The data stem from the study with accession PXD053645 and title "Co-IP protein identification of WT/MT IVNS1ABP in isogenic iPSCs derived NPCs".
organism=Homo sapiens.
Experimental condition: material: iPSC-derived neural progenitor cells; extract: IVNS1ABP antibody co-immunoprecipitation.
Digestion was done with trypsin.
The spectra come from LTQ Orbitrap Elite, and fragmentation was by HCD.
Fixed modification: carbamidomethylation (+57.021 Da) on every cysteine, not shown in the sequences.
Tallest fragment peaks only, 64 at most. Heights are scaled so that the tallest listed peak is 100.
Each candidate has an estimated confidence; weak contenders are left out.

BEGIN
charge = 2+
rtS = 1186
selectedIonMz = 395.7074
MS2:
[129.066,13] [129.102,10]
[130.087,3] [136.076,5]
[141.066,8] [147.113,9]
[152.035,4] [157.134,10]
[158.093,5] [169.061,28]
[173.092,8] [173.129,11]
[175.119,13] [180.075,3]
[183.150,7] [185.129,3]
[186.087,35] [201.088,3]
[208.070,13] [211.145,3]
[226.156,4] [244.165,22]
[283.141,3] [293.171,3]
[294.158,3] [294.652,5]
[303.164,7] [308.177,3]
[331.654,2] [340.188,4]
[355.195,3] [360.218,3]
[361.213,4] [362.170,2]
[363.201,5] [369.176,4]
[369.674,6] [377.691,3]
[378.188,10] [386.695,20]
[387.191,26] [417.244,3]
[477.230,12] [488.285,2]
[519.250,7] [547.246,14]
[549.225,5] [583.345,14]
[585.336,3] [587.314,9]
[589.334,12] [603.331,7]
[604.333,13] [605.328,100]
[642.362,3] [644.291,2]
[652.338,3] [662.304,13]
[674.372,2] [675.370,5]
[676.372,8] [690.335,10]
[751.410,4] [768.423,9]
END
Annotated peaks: 147.113 y1 +K, 244.165 y2 +P, 605.328 y5 +PLE[Cation:Na], 303.164 y5(2+), 186.087 b2 +GQ, 283.141 b3 +P, 547.246 b5 +LE[Cation:Na], 644.291 b6 +P, 129.102 y1-H2O, 130.087 y1-NH3, 226.156 y2-H2O, 587.314 y5-H2O, 294.158 y5-H2O(2+), 294.652 y5-NH3(2+), 169.061 b2-NH3, 158.093 a2, 519.250 a5, 386.695 p-H2O(2+), 387.191 p-NH3(2+), 183.150 internal-PL-CO, 211.145 internal-PL, 362.170 internal-PLE[Cation:Na]
Call: GQPLEPK with a sodium ion in place of a proton (+21.982 Da) (unlocalised) (85%); else something else (15%)